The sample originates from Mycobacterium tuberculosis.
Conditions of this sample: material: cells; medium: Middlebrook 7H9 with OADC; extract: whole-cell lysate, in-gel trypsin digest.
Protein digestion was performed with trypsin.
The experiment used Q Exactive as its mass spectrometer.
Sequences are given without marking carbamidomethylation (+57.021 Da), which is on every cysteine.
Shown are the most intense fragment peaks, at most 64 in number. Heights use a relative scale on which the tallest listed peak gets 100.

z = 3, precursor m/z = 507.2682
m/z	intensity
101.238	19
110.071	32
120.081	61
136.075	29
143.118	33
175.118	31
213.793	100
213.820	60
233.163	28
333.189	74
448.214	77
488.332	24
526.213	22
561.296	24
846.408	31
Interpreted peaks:
175.118  y1 +R
333.189  y3 +GT
448.214  y4 +D
561.296  y5 +I
846.408  b7
233.163  a2
110.071  H immonium
120.081  F immonium
136.075  Y immonium
Best hit: LFLHYGDLIDGTR [0.90]
Formula: C70H106N18O20
Theoretical neutral mass: 1518.7831 Da
Precursor error: -0.2 ppm
Matched intensity: 60%